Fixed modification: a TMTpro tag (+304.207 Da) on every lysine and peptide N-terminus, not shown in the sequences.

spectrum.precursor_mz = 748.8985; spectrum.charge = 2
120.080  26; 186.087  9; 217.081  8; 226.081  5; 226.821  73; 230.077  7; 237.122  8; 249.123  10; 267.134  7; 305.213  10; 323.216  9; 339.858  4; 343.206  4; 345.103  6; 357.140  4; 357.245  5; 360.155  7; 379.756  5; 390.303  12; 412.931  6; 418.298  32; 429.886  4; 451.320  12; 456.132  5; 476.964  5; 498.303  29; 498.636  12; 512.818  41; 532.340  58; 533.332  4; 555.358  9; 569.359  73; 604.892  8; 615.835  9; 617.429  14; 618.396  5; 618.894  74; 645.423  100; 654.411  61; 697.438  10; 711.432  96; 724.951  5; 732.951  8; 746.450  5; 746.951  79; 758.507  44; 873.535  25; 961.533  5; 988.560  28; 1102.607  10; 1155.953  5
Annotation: 267.134 is y2+, 418.298 is b1+, 532.340 is b2+, 645.423 is b3+, 758.507 is b4+, 873.535 is b5+, 988.560 is b6+, 1102.607 is b7+, 249.123 is y2-H2O+, 390.303 is a1+, 617.429 is a3+, 345.103 is DDN internal, 120.080 is imm F, 305.213 is cleaved tag
Best hit: INLLDDNQFT (prob. 0.99)
Elemental formula: C60[13C]7H106N14[15N]2O22
Calculated mass: 1495.7843 Da
Matched intensity: 35%
Cleavages seen: 8 of 9
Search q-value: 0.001
Precursor neutral mass: 1495.782 Da

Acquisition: Digestion enzyme: trypsin. Instrument for these spectra: Orbitrap Fusion Lumos.